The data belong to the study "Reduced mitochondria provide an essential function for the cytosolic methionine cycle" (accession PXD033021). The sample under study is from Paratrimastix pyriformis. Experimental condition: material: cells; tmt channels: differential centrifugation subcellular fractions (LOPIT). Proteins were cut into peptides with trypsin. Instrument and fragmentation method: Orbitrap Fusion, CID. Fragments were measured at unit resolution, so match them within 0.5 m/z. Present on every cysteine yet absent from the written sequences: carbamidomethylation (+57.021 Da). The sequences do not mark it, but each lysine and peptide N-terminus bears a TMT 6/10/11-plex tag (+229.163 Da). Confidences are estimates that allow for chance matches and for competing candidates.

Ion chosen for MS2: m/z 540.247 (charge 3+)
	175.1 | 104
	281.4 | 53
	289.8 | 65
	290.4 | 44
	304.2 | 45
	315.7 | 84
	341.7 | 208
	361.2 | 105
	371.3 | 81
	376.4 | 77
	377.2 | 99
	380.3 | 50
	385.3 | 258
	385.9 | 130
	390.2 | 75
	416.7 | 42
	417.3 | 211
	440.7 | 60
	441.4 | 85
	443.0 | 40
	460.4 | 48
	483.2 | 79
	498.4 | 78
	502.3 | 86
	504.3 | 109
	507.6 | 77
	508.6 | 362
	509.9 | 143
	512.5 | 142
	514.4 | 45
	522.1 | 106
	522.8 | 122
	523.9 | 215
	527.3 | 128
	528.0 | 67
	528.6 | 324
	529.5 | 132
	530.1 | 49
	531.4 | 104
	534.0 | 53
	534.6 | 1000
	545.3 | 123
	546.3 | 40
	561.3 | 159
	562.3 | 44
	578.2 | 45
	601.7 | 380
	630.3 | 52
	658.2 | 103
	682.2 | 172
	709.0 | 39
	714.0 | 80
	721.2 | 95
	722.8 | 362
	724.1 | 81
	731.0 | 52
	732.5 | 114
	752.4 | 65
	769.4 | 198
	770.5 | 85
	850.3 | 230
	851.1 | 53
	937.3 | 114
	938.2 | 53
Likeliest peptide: CGNCESHQLER
Estimated probability: 99%
Modified residues: only the fixed ones
Share of listed intensity explained: 58%
Cleavages seen: 9 of 10
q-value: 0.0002
Taxon: Paratrimastix pyriformis
Neutral mass: 1617.719 Da
Peaks accounted for: precursor-H2O+++ 534.6; b8++ 601.7; b10++ 722.8; b7-H2O++ 528.6; y6++ 385.3; b5 850.3; y3 417.3; y5++ 341.7; y6 769.4; y5 682.2; b3 561.3; y4-H2O 527.3; y4 545.3; b6 937.3; y1 175.1; b9++ 658.2; b4 721.2; y6 isotope 770.5; b10-H2O++ 714.0; b1 390.2; b6 isotope 938.2; b6-H2O++ 460.4; y2 304.2; b3 isotope 562.3; b5-H2O++ 416.7; y4 isotope 546.3